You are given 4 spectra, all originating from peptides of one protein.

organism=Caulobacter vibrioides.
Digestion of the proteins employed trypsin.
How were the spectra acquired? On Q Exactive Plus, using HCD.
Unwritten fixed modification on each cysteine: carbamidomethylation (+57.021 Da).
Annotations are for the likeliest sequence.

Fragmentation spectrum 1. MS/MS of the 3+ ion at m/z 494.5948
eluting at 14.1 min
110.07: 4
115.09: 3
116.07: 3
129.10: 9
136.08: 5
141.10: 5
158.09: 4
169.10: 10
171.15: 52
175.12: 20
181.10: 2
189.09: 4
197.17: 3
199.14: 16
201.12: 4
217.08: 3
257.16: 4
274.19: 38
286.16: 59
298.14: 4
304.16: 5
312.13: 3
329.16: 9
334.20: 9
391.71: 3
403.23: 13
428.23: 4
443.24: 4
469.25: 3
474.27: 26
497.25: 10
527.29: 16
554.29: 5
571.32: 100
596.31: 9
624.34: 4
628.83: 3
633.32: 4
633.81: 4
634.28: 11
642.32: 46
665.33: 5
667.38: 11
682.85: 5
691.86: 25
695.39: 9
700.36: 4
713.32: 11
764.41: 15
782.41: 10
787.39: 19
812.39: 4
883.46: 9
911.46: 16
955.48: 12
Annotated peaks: internal-PA-CO 141.10, y1-NH3 158.09, internal-PA 169.10, a2 171.15, y1 175.12, internal-SE-CO 189.09, b2 199.14, internal-SE 217.08, y2-NH3 257.16, y2 274.19, y5++ 286.16, internal-EPA 298.14, b6-NH3++ 304.16, internal-GRD 329.16, b8++ 391.71, y3 403.23, internal-VGRD 428.23, y4 474.27, b5 527.29, y5-NH3 554.29, y5 571.32, b6 624.34, y12-H2O++ 633.32, y12-NH3++ 633.81, y12++ 642.32, a7 667.38, y13-H2O++ 682.85, y13++ 691.86, b7 695.39, y6 700.36, b8-H2O 764.41, b8 782.41, y7 787.39, a9 883.46, b9 911.46, y9 955.48
Call: VVGRDPASEPAEVR
P(correct): 0.99

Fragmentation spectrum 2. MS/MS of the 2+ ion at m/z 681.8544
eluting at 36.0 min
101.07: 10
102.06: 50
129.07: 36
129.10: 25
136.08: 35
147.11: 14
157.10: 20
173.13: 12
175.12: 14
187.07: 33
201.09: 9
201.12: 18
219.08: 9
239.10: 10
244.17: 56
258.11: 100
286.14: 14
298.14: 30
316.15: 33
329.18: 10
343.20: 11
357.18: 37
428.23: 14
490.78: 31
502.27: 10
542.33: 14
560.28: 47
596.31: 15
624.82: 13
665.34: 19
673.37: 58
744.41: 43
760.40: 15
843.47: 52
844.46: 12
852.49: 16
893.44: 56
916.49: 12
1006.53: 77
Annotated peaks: a2 101.07, E immonium 102.06, b2 129.07, y1-H2O 129.10, Y immonium 136.08, y1 147.11, internal-GE 187.07, b3 258.11, internal-GEV 286.14, a4 329.18, b4 357.18, y7 560.28, y10 843.47, y11 1006.53
Call: AGEVYGLLGGNGAGK
P(correct): 0.99
Probably mixed in: LSDM(ox)GVAMGLQPK/2 at m/z 681.84, with b2 201.12, y2 244.17, b3 316.15, y5 542.33, y6 673.37, y7 744.41

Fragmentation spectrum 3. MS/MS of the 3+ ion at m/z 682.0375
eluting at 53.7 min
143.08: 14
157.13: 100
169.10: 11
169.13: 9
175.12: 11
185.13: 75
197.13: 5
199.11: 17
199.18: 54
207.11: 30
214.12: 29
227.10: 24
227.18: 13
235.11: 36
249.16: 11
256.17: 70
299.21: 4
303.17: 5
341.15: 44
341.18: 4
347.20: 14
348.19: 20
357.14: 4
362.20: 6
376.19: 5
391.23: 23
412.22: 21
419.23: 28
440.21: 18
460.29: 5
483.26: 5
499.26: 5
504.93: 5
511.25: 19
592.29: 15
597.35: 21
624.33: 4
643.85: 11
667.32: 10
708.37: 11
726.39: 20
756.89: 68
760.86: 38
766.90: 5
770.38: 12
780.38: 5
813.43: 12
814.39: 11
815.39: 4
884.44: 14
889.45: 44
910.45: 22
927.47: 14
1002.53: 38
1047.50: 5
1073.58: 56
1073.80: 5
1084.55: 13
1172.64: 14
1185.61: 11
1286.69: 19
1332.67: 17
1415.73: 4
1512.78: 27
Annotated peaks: a2 157.13, y1 175.12, b2 185.13, internal-PE-CO 199.11, internal-AY-CO 207.11, internal-NV 214.12, internal-PE 227.10, internal-AY 235.11, b3 256.17, internal-PEN 341.15, y3 347.20, internal-IAY 348.19, a4 391.23, b4 419.23, internal-PENV 440.21, y4 460.29, internal-PENVA 511.25, y5 597.35, y11++ 643.85, y12++ 708.37, y6 726.39, y13++ 756.89, y14++ 813.43, y7 889.45, y8 1002.53, y9 1073.58, y10 1172.64, y11 1286.69, y12 1415.73, y13 1512.78
Call: AIAYIPENVALYEHLTAR
P(correct): 0.90

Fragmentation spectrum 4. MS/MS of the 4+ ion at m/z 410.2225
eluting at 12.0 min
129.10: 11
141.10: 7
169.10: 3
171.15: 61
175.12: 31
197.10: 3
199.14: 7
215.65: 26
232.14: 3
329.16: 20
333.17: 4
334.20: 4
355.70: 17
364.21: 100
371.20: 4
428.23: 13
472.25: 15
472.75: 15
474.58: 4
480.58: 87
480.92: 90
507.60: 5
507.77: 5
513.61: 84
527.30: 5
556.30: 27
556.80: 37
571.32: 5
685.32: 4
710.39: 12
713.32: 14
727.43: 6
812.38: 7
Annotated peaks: internal-PA-CO 141.10, internal-PA 169.10, a2 171.15, y1 175.12, b2 199.14, y3++ 215.65, internal-GRD 329.16, y6-NH3++ 355.70, y6++ 364.21, y10+++ 371.20, internal-VGRD 428.23, y8++ 472.25, y8++ isotope 472.75, y13+++ 480.58, y13+++ isotope 480.92, y9++ 507.77, y14+++ 513.61, b5 527.30, y10++ 556.30, y10++ isotope 556.80, y6-NH3 710.39, y6 727.43
Call: VVGRDPASEPAEVRR
P(correct): 0.99

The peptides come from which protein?
ABC transporter, ATP-binding protein (CCNA_01586, A0A0H3C8C0).

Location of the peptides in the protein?
AGEVYGLLGGNGAGK (31-45), VVGRDPASEPAEVR (65-78), VVGRDPASEPAEVRR (65-79), AIAYIPENVALYEHLTAR (80-97).

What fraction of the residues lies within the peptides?
That is 48 of 241 residues, so 20%.